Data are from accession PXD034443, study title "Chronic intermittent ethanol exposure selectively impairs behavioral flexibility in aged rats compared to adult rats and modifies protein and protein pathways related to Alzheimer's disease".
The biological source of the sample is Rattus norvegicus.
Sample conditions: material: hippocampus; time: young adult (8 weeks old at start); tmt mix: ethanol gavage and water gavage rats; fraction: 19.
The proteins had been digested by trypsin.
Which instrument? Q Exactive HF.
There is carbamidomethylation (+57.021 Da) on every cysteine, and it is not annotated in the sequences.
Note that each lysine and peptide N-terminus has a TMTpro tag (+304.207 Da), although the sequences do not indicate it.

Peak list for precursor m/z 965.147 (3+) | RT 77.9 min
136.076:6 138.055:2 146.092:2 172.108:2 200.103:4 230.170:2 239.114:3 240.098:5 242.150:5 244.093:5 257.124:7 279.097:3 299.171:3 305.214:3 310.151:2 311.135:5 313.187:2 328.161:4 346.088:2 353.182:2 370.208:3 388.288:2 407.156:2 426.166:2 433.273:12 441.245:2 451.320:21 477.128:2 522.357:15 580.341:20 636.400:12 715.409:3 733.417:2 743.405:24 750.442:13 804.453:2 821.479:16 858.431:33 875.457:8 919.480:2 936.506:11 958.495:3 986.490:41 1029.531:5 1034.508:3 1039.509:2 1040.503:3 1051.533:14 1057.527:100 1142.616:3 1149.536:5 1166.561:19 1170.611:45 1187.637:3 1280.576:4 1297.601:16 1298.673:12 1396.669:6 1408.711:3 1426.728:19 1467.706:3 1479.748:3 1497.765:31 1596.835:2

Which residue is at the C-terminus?
K (lysine).

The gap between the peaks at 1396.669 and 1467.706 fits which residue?
Difference 71.037, in line with alanine (A) (residue mass 71.037).

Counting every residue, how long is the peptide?
Peptide length = 20 residues.

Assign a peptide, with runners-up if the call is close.
QFYDQALQQAVMDDDANNAK
Chance of being right: 99%
Alternatives: none

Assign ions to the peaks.
136.076 [Imm-Y], 172.108 [int QA-CO], 200.103 [int QA], 242.150 [int LQ], 244.093 [int DQ], 257.124 [int QQ], 279.097 [int YD], 299.171 [int QAV], 305.214 [intact tag], 313.187 [int QAL], 328.161 [int QQA], 346.088 [int DDD], 370.208 [int LQQ], 407.156 [int YDQ], 426.166 [int FYD], 433.273 [b1], 441.245 [int QALQ], 451.320 [y1], 477.128 [int MDDD], 522.357 [y2], 580.341 [b2], 636.400 [y3], 715.409 [a3], 733.417 [y4-NH3], 743.405 [b3], 750.442 [y4], 804.453 [y5-NH3], 821.479 [y5], 858.431 [b4], 919.480 [y6-NH3], 936.506 [y6], 958.495 [a5], 986.490 [b5], 1029.531 [a6], 1034.508 [y7-NH3], 1039.509 [b6-H2O], 1040.503 [b6-NH3], 1051.533 [y7], 1057.527 [b6], 1142.616 [a7], 1149.536 [y8-NH3], 1166.561 [y8], 1170.611 [b7], 1280.576 [y9-NH3], 1297.601 [y9], 1298.673 [b8], 1396.669 [y10], 1408.711 [b9-H2O], 1426.728 [b9], 1467.706 [y11], 1479.748 [b10-H2O], 1497.765 [b10], 1596.835 [b11]

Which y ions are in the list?
y1, y2, y3, y4, y5, y6, y7, y8, y9, y10 and y11.